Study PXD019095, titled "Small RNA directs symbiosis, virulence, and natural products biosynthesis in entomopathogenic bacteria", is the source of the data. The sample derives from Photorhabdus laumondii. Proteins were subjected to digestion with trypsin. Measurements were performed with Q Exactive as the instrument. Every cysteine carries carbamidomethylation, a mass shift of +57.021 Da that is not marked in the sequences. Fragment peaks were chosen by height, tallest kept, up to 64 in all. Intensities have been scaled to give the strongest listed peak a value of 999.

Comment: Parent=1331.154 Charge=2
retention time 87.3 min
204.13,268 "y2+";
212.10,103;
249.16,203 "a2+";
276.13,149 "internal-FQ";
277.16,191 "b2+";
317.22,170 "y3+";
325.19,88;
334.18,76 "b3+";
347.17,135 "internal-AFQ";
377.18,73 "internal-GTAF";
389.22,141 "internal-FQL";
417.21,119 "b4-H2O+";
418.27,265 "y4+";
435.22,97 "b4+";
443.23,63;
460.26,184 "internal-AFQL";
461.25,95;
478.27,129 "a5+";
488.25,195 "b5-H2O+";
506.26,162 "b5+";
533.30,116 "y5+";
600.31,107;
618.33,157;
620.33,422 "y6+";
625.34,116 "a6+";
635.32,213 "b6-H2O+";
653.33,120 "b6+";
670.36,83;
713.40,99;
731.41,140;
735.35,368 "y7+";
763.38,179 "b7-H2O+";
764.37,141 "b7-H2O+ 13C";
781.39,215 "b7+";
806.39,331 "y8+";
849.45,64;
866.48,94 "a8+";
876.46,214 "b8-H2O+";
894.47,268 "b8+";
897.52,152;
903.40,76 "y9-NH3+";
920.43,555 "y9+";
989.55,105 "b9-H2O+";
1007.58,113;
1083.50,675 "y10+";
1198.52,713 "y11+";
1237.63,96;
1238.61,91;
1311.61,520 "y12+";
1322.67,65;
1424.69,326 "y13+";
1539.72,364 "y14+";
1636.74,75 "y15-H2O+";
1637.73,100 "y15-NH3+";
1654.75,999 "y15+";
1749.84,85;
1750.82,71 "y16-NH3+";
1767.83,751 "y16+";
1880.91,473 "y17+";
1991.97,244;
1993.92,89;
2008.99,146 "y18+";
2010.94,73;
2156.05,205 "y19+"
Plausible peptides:
1. YLGTAFQLIDDLLDYNADSDTLGK: 0.99
Modified residues: none; Elemental formula: C119H181N27O42; Bonds covered: 21 of 23; Taxon: Photorhabdus laumondii